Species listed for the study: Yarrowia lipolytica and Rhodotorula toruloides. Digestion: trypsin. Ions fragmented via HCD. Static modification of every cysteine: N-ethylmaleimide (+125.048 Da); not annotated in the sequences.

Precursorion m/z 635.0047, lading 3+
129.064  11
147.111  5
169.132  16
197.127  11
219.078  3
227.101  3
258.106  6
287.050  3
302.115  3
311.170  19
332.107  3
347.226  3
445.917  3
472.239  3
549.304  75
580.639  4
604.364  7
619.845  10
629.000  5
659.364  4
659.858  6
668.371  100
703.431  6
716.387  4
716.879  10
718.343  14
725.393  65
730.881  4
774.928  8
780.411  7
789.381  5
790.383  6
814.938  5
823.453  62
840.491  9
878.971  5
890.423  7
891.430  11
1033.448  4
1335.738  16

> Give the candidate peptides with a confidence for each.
{"GAEPVNPGNNLHVSGLSLK": "firm"}

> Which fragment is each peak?
b2 129.064 | y1 147.111 | internal PV-CO 169.132 | internal PV 197.127 | internal EP 227.101 | b3 258.106 | internal PVN 311.170 | y3 347.226 | y16+++ 549.304 | y6 604.364 | y12++ 619.845 | precursor-H2O+++ 629.000 | y13-H2O++ 659.364 | y13-NH3++ 659.858 | y13++ 668.371 | y7 703.431 | y14-H2O++ 716.387 | y14-NH3++ 716.879 | y14++ 725.393 | y15++ 774.928 | y16-NH3++ 814.938 | y16++ 823.453 | y8 840.491 | y17-H2O++ 878.971 | y13 1335.738